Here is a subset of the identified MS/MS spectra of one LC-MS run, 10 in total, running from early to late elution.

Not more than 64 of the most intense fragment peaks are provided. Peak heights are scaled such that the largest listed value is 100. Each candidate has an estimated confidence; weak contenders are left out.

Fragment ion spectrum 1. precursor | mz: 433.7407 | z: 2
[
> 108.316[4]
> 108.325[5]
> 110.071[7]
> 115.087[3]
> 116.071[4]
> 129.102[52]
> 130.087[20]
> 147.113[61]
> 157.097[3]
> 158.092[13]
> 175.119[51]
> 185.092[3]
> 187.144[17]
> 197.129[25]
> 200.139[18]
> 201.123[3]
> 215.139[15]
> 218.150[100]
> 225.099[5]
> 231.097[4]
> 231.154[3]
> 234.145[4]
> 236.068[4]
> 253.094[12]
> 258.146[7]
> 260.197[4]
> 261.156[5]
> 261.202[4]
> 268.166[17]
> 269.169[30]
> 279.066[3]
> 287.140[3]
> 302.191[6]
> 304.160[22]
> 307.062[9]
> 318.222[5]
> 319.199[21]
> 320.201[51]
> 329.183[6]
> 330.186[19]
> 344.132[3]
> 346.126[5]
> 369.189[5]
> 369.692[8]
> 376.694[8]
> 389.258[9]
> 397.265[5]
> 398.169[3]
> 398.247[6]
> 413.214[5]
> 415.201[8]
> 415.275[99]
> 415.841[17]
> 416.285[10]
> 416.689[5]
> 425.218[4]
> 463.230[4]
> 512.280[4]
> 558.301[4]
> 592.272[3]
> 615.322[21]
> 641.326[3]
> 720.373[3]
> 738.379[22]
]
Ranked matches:
* KPEVHEK (near certain, 99%)
Mods: none
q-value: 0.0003
Order not shown by the fragments: H5-E6
Ion assignments:
immonium H	110.071
y1-H2O	129.102
y1-NH3	130.087
y1	147.113
y2-H2O	258.146
y6(2+)	369.692
y3	413.214
y4	512.280
y5	641.326
b6	720.373
y6	738.379

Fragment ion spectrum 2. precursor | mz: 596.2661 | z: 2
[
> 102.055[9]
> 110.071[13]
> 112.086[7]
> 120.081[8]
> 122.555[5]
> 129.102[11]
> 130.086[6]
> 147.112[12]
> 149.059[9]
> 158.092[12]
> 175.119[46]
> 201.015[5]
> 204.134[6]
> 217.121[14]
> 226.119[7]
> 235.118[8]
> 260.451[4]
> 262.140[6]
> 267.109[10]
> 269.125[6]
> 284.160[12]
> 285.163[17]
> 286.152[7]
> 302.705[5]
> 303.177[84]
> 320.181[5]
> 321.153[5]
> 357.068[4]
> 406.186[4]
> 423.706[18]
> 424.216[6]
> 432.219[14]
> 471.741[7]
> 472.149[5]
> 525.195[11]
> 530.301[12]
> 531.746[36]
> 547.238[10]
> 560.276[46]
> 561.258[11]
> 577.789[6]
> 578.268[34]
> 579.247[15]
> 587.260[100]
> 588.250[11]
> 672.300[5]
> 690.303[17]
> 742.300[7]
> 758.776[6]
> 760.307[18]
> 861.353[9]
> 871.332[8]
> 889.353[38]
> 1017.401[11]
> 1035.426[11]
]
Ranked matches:
* ESEREEEQR (near certain, 99%)
Mods: none
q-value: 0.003
Order not shown by the fragments: S2-E3
Ion assignments:
a1	102.055
immonium R-NH3	112.086
y1-NH3	158.092
y1	175.119
y2-NH3	286.152
y2	303.177
y6(2+)	423.706
y3	432.219
y8(2+)	531.746
y4	561.258
precursor-H2O(2+)	587.260
y5-H2O	672.300
y5	690.303
b6-H2O	742.300
b6	760.307
a7	861.353
b7-H2O	871.332
b7	889.353
b8	1017.401

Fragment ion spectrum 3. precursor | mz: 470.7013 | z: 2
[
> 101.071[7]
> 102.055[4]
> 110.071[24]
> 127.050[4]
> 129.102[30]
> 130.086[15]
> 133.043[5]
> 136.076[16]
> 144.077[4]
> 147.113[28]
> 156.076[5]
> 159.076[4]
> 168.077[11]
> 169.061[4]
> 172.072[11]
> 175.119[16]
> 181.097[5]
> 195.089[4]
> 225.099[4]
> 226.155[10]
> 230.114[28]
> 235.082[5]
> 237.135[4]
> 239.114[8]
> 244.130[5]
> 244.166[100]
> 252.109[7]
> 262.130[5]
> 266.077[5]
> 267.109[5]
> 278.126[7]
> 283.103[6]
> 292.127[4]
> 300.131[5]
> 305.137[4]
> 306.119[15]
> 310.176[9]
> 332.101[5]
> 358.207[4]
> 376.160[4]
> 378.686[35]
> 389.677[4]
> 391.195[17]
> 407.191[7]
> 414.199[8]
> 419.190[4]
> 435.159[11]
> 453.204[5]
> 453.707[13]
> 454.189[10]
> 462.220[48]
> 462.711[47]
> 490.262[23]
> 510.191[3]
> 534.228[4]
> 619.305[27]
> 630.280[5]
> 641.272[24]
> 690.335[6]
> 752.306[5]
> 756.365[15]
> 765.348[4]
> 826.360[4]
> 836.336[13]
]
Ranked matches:
* NGQGNC(cam)YK (near certain, 99%)
Mods: carbamidomethylation on C6
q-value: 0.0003
Order not shown by the fragments: N1-G2, G4-C6
Ion assignments:
immonium Q	101.071
y1-H2O	129.102
y1-NH3	130.086
immonium C(cam)	133.043
immonium Y	136.076
a2	144.077
y1	147.113
b2	172.072
b3-NH3	283.103
b3	300.131
y2	310.176
y5	641.272
y6-NH3	752.306

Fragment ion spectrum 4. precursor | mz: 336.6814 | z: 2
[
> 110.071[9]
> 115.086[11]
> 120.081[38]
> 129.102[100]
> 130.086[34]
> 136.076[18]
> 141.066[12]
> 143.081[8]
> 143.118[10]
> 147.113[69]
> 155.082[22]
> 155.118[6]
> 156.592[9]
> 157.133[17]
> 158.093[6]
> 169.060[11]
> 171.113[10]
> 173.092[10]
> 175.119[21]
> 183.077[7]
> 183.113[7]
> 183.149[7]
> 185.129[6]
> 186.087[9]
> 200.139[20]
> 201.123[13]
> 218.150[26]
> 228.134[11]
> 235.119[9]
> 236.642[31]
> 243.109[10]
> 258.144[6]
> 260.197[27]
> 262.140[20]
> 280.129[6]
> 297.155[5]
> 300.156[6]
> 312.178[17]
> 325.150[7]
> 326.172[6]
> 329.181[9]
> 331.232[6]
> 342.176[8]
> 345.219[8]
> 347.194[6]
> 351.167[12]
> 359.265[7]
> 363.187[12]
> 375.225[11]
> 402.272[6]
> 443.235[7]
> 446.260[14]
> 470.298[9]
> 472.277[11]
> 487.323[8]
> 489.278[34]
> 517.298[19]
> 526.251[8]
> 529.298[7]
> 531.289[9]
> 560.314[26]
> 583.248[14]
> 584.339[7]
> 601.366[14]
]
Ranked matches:
* AEVGSPL (very likely, 85%)
Mods: none
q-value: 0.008
Order not shown by the fragments: A1-E2, G4-L7
Ion assignments:
a2	173.092
b2-H2O	183.077
b3	300.156
y5	472.277

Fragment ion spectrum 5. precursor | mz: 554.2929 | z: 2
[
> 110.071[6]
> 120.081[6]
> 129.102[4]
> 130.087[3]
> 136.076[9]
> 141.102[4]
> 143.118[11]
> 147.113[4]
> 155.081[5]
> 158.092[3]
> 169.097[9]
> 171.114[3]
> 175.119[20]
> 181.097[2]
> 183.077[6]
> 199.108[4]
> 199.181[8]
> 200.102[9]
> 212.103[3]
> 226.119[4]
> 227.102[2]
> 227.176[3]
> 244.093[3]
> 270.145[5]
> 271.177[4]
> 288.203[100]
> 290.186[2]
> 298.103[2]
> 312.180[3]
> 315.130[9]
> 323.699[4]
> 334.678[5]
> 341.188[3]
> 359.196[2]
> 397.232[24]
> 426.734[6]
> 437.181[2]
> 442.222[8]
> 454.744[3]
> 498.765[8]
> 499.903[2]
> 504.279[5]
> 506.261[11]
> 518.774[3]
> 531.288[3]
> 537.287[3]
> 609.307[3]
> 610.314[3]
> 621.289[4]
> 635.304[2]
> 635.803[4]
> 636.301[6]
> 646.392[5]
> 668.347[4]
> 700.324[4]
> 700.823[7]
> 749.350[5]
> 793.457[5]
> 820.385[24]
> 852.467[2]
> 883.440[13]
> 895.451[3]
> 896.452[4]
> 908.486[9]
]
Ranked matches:
* SAPYKGSEIR (very likely, 85%)
Mods: none
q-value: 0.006
Order not shown by the fragments: S1-P3, Y4-G6, S7-E8
Ion assignments:
immonium Y	136.076
y1-NH3	158.092
y1	175.119
y2-NH3	271.177
y2	288.203
y7(2+)	426.734
y4	504.279
b8	820.385
y7	852.467

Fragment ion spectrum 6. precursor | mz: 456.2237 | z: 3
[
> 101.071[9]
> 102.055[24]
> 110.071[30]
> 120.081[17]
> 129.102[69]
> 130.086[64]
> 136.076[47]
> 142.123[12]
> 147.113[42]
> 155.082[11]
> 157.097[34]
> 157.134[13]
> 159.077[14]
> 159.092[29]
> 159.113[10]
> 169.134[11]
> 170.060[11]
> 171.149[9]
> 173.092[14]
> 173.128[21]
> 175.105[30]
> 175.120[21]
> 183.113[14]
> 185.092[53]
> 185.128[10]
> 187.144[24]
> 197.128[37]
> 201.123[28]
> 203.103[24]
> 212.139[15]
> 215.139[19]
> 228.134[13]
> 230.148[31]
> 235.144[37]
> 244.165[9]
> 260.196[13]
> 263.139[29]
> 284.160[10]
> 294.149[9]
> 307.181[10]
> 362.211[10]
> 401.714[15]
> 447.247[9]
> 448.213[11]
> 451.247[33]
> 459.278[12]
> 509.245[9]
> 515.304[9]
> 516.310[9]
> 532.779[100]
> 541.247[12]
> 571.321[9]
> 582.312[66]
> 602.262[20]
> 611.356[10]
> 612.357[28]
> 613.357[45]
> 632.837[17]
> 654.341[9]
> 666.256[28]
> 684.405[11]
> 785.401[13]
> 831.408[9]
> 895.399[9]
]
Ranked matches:
* LTAWTKPDC(cam)M(ox)K (near certain, 99%)
Mods: carbamidomethylation on C9 and oxidation on M10
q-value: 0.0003
Order not shown by the fragments: L1-T2, T5-K6, P7-C9
Ion assignments:
y1-H2O	129.102
y1-NH3	130.086
y1	147.113
immonium W	159.092
a2	187.144
b2-H2O	197.128
b2	215.139
y2-CH4SO	230.148
y2	294.149
y7(2+)	448.213
y8-CH4SO(2+)	509.245
y8(2+)	541.247
b10-NH3(2+)	602.262
y5	666.256
y7-CH4SO	831.408
y7	895.399

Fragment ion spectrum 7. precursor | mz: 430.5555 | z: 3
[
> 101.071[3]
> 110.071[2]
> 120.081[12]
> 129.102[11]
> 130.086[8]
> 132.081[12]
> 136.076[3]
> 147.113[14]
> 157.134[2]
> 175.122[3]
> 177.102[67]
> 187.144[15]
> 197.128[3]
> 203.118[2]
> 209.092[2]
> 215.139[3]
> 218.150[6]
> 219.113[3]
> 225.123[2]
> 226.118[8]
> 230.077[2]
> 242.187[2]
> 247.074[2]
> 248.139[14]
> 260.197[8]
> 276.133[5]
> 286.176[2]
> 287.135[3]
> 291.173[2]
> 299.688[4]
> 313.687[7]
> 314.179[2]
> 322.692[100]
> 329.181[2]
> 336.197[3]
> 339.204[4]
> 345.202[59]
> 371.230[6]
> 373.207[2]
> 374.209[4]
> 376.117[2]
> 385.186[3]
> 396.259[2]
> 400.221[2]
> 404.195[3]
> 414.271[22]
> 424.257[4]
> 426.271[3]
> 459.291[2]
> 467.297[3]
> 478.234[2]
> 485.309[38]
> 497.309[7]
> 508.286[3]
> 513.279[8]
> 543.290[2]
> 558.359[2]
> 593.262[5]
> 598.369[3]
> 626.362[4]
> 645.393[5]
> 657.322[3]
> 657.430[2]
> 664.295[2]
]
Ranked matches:
* LRENLADMEAK (very likely, 90%)
Mods: none
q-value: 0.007
Order not shown by the fragments: L1-N4, M8-E9
Ion assignments:
y1-H2O	129.102
y1-NH3	130.086
y1	147.113
y2	218.150
b4-H2O(2+)	248.139
b5(2+)	313.687
y3-H2O	329.181
y4	478.234
b4	513.279
y5	593.262
a5	598.369
b5	626.362
y6	664.295

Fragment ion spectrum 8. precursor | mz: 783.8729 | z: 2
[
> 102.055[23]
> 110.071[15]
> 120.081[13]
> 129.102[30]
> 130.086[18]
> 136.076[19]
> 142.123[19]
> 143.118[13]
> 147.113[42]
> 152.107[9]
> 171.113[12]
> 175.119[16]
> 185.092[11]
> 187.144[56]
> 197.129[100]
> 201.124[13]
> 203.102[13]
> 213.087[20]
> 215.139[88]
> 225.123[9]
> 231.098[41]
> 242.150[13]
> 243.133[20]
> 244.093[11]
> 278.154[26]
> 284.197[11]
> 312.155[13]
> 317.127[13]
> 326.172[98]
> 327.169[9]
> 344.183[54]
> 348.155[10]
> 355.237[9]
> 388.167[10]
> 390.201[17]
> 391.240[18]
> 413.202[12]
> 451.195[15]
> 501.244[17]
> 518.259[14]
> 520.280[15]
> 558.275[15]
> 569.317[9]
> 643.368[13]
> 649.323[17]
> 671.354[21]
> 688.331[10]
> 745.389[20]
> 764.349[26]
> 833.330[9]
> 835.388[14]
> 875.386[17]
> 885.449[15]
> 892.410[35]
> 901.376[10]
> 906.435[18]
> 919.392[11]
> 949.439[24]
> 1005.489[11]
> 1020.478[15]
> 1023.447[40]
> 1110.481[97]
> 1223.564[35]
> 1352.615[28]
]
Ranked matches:
* LTELSMQDEELMK (near certain, 99%)
Mods: none
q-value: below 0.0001
Order not shown by the fragments: L1-T2
Ion assignments:
immonium E	102.055
y1-H2O	129.102
y1-NH3	130.086
y1	147.113
a2	187.144
b2-H2O	197.129
LS internal	201.124
TE-CO internal	203.102
TE-H2O internal	213.087
b2	215.139
EL-H2O internal	225.123
TE internal	231.098
EL internal	243.133
QD internal	244.093
y2	278.154
b3-H2O	326.172
b3	344.183
y3	391.240
y4	520.280
y5	649.323
y6	764.349
y7-NH3	875.386
y7	892.410
y8	1023.447
y9	1110.481
y10	1223.564
y11	1352.615

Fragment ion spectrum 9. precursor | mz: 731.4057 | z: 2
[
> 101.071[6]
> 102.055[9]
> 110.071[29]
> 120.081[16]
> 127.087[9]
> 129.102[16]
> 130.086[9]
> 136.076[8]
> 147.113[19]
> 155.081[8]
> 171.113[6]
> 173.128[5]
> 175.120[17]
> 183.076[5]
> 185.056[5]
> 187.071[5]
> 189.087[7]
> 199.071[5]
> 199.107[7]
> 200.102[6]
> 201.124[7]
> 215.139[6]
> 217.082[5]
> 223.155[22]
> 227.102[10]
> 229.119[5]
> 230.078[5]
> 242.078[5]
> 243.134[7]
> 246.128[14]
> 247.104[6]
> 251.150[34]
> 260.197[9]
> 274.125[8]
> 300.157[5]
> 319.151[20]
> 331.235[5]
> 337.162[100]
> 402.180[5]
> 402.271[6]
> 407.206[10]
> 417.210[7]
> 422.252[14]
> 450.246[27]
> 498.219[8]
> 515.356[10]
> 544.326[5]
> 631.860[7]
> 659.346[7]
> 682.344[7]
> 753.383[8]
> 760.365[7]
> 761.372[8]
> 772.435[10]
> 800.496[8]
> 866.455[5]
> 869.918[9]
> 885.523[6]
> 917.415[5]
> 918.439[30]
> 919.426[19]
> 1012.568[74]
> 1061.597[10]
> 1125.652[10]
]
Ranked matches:
* AQHLPDGLDLAALK (near certain, 99%)
Mods: none
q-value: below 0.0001
Order not shown by the fragments: A1-Q2, P5-D6, G7-D9
Ion assignments:
immonium Q	101.071
immonium H	110.071
y1-H2O	129.102
y1-NH3	130.086
y1	147.113
GL internal	171.113
b2-NH3	183.076
b2	200.102
LD-CO internal	201.124
HL-CO internal	223.155
LD internal	229.119
HL internal	251.150
y2	260.197
DLA internal	300.157
b3-H2O	319.151
y3	331.235
b3	337.162
y4	402.271
a4	422.252
b4	450.246
PDGLD internal	498.219
y5	515.356
y12(2+)	631.860
y8	800.496
y10	1012.568
y11	1125.652

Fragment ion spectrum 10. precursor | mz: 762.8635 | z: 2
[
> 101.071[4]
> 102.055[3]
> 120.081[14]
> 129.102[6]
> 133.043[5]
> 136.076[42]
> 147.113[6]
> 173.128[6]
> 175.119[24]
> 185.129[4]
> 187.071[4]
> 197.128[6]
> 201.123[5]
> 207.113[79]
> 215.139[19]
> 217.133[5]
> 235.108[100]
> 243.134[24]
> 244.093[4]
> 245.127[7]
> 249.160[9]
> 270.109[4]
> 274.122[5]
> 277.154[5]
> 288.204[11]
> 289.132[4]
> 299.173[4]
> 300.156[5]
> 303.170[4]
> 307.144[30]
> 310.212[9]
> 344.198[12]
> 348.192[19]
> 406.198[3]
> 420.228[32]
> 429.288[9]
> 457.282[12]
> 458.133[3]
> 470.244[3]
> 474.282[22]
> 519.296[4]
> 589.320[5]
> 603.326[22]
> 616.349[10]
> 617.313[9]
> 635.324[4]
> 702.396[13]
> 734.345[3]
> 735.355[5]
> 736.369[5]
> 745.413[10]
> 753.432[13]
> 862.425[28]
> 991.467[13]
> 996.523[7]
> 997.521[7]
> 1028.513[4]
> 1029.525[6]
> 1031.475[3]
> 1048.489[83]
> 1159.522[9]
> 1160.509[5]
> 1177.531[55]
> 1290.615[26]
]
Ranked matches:
* AYLEGEC(cam)VEWLR (near certain, 99%)
Mods: carbamidomethylation on C7
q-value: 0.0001
Order not shown by the fragments: A1-Y2
Ion assignments:
immonium E	102.055
immonium C(cam)	133.043
immonium Y	136.076
y1	175.119
EG internal	187.071
a2	207.113
LE-CO internal	215.139
b2	235.108
LE internal	243.134
YL-CO internal	249.160
YL internal	277.154
y2	288.204
LEG internal	300.156
b3	348.192
YLE internal	406.198
y3	474.282
y4	603.326
y5	702.396
y6	862.425
y7	991.467
y8	1048.489
y9-H2O	1159.522
y9-NH3	1160.509
y9	1177.531
y10	1290.615

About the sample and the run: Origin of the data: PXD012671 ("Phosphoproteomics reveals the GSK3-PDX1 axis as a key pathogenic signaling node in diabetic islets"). The study's record names Homo sapiens and Mus musculus. Proteolysis was carried out with trypsin. Acquisition details: instrument Q Exactive, fragmentation HCD.